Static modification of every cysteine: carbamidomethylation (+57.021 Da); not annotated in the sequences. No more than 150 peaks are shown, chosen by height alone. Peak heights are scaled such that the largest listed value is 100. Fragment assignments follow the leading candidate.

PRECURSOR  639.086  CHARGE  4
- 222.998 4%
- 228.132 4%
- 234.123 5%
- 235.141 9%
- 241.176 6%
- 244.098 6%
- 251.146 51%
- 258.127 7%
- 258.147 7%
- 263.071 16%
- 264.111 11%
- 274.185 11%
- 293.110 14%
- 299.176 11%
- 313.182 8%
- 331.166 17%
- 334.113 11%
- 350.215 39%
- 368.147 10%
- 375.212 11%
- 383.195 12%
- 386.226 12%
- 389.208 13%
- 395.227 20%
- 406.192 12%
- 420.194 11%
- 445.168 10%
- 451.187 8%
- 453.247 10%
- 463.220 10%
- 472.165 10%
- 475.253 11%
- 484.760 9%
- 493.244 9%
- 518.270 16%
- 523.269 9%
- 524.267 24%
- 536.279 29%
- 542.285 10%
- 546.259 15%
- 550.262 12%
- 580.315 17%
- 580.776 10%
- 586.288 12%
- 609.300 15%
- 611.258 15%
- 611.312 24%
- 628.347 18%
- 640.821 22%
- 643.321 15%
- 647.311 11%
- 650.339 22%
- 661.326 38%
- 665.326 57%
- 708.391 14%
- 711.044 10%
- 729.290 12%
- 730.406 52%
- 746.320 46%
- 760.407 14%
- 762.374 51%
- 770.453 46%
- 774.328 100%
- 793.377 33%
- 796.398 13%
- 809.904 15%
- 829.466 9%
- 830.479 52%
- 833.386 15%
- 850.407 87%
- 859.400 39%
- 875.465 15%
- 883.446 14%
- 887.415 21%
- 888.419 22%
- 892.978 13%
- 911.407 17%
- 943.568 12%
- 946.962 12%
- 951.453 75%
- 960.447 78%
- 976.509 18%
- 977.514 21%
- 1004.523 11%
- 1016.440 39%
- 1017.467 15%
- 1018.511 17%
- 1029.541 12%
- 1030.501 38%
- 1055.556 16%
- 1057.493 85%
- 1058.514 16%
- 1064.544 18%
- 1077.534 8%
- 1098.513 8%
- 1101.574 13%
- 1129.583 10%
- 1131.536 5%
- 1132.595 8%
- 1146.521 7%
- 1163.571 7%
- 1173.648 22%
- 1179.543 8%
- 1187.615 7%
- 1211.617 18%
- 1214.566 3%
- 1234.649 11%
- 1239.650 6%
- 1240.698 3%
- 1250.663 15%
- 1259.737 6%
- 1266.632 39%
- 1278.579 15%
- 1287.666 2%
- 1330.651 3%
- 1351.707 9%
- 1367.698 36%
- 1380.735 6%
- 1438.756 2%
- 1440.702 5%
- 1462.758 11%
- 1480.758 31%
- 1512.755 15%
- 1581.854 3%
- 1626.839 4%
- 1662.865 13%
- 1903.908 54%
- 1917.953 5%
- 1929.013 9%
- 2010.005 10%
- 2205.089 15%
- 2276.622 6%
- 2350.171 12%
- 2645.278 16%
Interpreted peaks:
395.227 y3 +TFK
524.267 y4 +E
661.326 y5 +H
331.166 y5++
762.374 y6 +T
875.465 y7 +L
976.509 y8 +T
251.146 b2 +IH
350.215 b3 +V
1250.663 b11
1480.758 b13 +ET
643.321 y5-H2O
1055.556 y9-H2O
1440.702 y13-NH3
1211.617 y21-H2O++
1462.758 b13-H2O
977.514 y8 isotope
Candidate sequences:
1) IHVFQFARPPGETPTLTHETFK [90%]
Chemical formula: C119H177N31O32
Monoisotopic mass: 2552.3176 Da
Explained intensity: 16%
Backbone bonds with an ion: 10 of 21
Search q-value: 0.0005
Precursor neutral mass: 2552.315 Da

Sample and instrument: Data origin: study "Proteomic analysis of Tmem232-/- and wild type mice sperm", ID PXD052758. In terms of species, the sample is from Mus musculus. Recorded for this sample: material: sperm from caudal epididymis; time: 8 weeks old; multiplexed genotypes: Tmem232 knockout and wild type. Cleaved with trypsin. The experiment used timsTOF Pro as its mass spectrometer. The peak lists were processed by MaxQuant, which moves fragments of known charge to their 1+ m/z.